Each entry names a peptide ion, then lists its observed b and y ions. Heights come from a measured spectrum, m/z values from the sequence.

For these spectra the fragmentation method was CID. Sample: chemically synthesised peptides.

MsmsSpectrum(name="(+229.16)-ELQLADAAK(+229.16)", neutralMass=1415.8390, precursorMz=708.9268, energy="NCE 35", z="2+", ms2=[(317.192, 3, "y4++"), (359.213, 19, "b1"), (376.276, 34, "y1"), (447.313, 16, "y2"), (472.297, 16, "b2"), (473.282, 9, "y7++"), (518.350, 100, "y3"), (529.824, 2, "y8++"), (600.355, 34, "b3"), (633.377, 32, "y4"), (713.440, 10, "b4"), (784.477, 28, "b5"), (817.498, 14, "y6"), (899.504, 79, "b6"), (945.557, 7, "y7"), (970.541, 8, "b7"), (1041.578, 12, "b8"), (1058.641, 9, "y8")])

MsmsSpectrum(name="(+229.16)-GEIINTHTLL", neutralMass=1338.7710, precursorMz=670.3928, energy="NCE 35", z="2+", ms2=[(416.234, 2, "b2"), (483.293, 2, "y4"), (497.780, 25, "b7++"), (529.318, 3, "b3"), (548.303, 100, "b8++"), (584.340, 2, "y5"), (604.845, 33, "b9++"), (642.402, 9, "b4"), (698.383, 1, "y6"), (756.445, 8, "b5"), (857.493, 16, "b6"), (994.552, 5, "b7")])

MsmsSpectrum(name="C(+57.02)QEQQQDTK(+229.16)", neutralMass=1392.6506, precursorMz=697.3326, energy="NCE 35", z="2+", ms2=[(289.096, 23, "b2"), (360.708, 1, "y4++"), (376.276, 56, "y1"), (418.139, 37, "b3"), (424.737, 2, "y5++"), (477.323, 72, "y2"), (488.767, 3, "y6++"), (546.198, 38, "b4"), (553.288, 3, "y7++"), (592.350, 100, "y3"), (617.317, 8, "y8++"), (674.256, 50, "b5"), (720.409, 85, "y4"), (802.315, 19, "b6"), (848.468, 76, "y5"), (917.342, 29, "b7"), (976.526, 39, "y6"), (1018.389, 15, "b8"), (1105.569, 61, "y7")])

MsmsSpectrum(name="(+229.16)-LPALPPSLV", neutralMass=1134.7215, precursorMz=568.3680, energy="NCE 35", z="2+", ms2=[(231.170, 1, "y2"), (343.254, 3, "b1"), (415.255, 1, "y4"), (511.344, 4, "b3"), (512.308, 88, "y5"), (624.428, 100, "b4"), (625.392, 31, "y6"), (721.481, 2, "b5"), (793.482, 4, "y8"), (905.566, 3, "b7")])

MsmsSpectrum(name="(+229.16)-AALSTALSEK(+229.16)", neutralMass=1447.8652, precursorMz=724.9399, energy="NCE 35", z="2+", ms2=[(301.207, 28, "b1"), (372.244, 65, "b2"), (376.276, 69, "y1"), (482.779, 3, "y7++"), (485.328, 46, "b3"), (505.318, 28, "y2"), (539.321, 2, "y8++"), (572.361, 40, "b4"), (574.840, 2, "y9++"), (592.350, 92, "y3"), (673.408, 32, "b5"), (705.434, 61, "y4"), (744.445, 52, "b6"), (776.472, 47, "y5"), (857.529, 66, "b7"), (877.519, 46, "y6"), (944.561, 29, "b8"), (964.551, 100, "y7"), (1073.604, 42, "b9"), (1077.635, 46, "y8"), (1148.672, 40, "y9")])

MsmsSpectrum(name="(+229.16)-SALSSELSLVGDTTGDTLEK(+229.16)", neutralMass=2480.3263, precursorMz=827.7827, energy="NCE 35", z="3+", ms2=[(376.276, 67, "y1"), (501.323, 10, "b3"), (505.318, 100, "y2"), (547.301, 3, "y8++"), (588.355, 7, "b4"), (618.402, 27, "y3"), (633.325, 10, "y10++"), (675.387, 3, "b5"), (682.859, 3, "y11++"), (719.450, 20, "y4"), (739.401, 3, "y12++"), (804.430, 17, "b6"), (834.477, 7, "y5"), (891.498, 70, "y6"), (917.514, 13, "b7"), (991.012, 3, "y17++"), (992.546, 13, "y7"), (1004.546, 13, "b8"), (1093.594, 7, "y8"), (1117.630, 23, "b9"), (1208.621, 3, "y9"), (1216.699, 63, "b10"), (1265.642, 13, "y10"), (1273.720, 7, "b11"), (1388.747, 7, "b12"), (1489.795, 3, "b13")])

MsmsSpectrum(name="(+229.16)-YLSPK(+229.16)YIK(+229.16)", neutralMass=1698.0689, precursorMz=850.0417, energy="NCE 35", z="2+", ms2=[(376.276, 36, "y1"), (393.234, 54, "b1"), (489.360, 18, "y2"), (505.344, 3, "y4++"), (506.318, 59, "b2"), (524.334, 8, "b5++"), (553.871, 58, "y5++"), (593.350, 58, "b3"), (597.387, 41, "y6++"), (605.865, 24, "b6++"), (652.423, 22, "y3"), (653.929, 44, "y7++"), (662.407, 41, "b7++"), (1009.681, 6, "y4"), (1047.660, 16, "b5"), (1106.734, 100, "y5"), (1193.766, 88, "y6"), (1210.724, 24, "b6"), (1306.850, 41, "y7"), (1323.808, 35, "b7")])

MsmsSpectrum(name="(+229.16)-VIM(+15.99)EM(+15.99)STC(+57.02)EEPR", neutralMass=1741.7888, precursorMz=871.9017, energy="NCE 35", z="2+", ms2=[(272.172, 63, "y2"), (329.239, 36, "b1"), (401.214, 21, "y3"), (442.323, 30, "b2"), (513.205, 2, "y8++"), (530.257, 6, "y4"), (589.358, 9, "b3"), (651.244, 1, "y10++"), (690.288, 15, "y5"), (707.786, 4, "y11++"), (718.401, 27, "b4"), (791.335, 8, "y6"), (878.367, 10, "y7"), (952.468, 5, "b6"), (1025.403, 19, "y8"), (1053.516, 9, "b7"), (1154.445, 16, "y9"), (1213.546, 3, "b8"), (1301.481, 15, "y10"), (1342.589, 30, "b9"), (1414.565, 30, "y11"), (1471.632, 100, "b10"), (1568.684, 2, "b11")])

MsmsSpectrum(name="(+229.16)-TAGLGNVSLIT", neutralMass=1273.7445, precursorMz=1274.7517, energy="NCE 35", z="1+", ms2=[(402.255, 2, "b2"), (459.276, 2, "b3"), (572.361, 5, "b4"), (629.382, 3, "b5"), (743.425, 17, "b6"), (842.493, 26, "b7"), (929.525, 20, "b8"), (944.541, 1, "y10"), (1042.609, 45, "b9"), (1155.693, 100, "b10")])

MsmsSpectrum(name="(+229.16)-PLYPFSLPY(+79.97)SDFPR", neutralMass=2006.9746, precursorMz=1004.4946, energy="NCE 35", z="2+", ms2=[(419.240, 36, "y3"), (440.307, 37, "b2"), (481.194, 2, "y7++"), (534.267, 5, "y4"), (537.736, 2, "y8++"), (581.252, 2, "y9++"), (603.370, 61, "b3"), (621.299, 4, "y5"), (654.787, 1, "y10++"), (700.423, 6, "b4"), (703.313, 3, "y11++"), (784.845, 6, "y12++"), (841.387, 8, "y13++"), (847.492, 26, "b5"), (864.329, 8, "y6"), (934.524, 35, "b6"), (961.382, 100, "y7"), (1047.608, 34, "b7"), (1074.466, 17, "y8"), (1144.660, 8, "b8"), (1161.498, 13, "y9"), (1308.566, 11, "y10"), (1387.690, 14, "b9"), (1405.619, 75, "y11"), (1474.722, 4, "b10"), (1568.682, 10, "y12"), (1589.749, 31, "b11"), (1681.766, 4, "y13"), (1736.817, 7, "b12"), (1833.870, 12, "b13")])

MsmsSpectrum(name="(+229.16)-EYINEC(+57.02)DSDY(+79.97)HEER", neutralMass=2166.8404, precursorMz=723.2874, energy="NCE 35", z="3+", ms2=[(217.106, 1, "y3++"), (285.635, 9, "y4++"), (304.162, 42, "y2"), (359.213, 22, "b1"), (407.150, 53, "y5++"), (433.204, 26, "y3"), (464.663, 14, "y6++"), (508.179, 100, "y7++"), (522.276, 46, "b2"), (565.693, 24, "y8++"), (570.263, 39, "y4"), (635.360, 88, "b3"), (645.708, 43, "y9++"), (710.230, 12, "y10++"), (749.403, 80, "b4"), (767.251, 15, "y11++"), (813.293, 35, "y5"), (823.793, 10, "y12++"), (868.329, 30, "b11++"), (878.446, 81, "b5"), (905.325, 10, "y13++"), (928.320, 37, "y6"), (932.850, 93, "b12++"), (997.372, 52, "b13++"), (1015.352, 43, "y7"), (1038.476, 24, "b6"), (1130.379, 32, "y8"), (1153.503, 56, "b7"), (1240.535, 5, "b8"), (1290.409, 8, "y9"), (1355.562, 14, "b9"), (1419.452, 1, "y10"), (1598.592, 4, "b10")])

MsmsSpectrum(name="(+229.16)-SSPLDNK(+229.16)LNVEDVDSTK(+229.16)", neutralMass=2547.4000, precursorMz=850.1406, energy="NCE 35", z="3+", ms2=[(317.202, 5, "b1"), (376.276, 14, "y1"), (404.234, 10, "b2"), (477.323, 5, "y2"), (564.355, 69, "y3"), (600.853, 17, "b7++"), (614.371, 5, "b4"), (657.395, 16, "b8++"), (679.382, 18, "y4"), (714.417, 33, "b9++"), (729.398, 85, "b5"), (763.951, 19, "b10++"), (778.451, 46, "y5"), (828.472, 41, "b11++"), (853.490, 2, "y11++"), (885.986, 78, "b12++"), (893.478, 19, "y6"), (910.512, 89, "y12++"), (935.520, 11, "b13++"), (968.025, 5, "y13++"), (993.033, 100, "b14++"), (1022.520, 20, "y7"), (1024.567, 4, "y14++"), (1036.549, 5, "b15++"), (1073.094, 30, "y15++"), (1087.073, 4, "b16++"), (1116.610, 16, "y16++"), (1121.589, 10, "y8"), (1200.699, 2, "b7"), (1235.632, 12, "y9"), (1313.783, 1, "b8"), (1348.716, 5, "y10"), (1427.826, 1, "b9"), (1770.964, 1, "b12")])

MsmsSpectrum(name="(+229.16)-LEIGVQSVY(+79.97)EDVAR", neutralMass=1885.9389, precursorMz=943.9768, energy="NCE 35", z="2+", ms2=[(343.254, 27, "b1"), (345.224, 49, "y3"), (460.251, 20, "y4"), (466.200, 4, "y7++"), (472.297, 100, "b2"), (573.745, 6, "y9++"), (585.381, 56, "b3"), (589.294, 13, "y5"), (623.279, 3, "y10++"), (642.402, 46, "b4"), (708.332, 8, "y12++"), (741.471, 56, "b5"), (772.853, 11, "y13++"), (832.324, 28, "y6"), (869.529, 84, "b6"), (931.392, 20, "y7"), (956.561, 9, "b7"), (1018.424, 45, "y8"), (1055.630, 25, "b8"), (1146.483, 7, "y9"), (1245.551, 10, "y10"), (1298.660, 8, "b9"), (1302.573, 60, "y11"), (1415.657, 37, "y12"), (1427.702, 14, "b10"), (1542.729, 28, "b11"), (1544.699, 27, "y13"), (1641.797, 15, "b12"), (1712.835, 18, "b13")])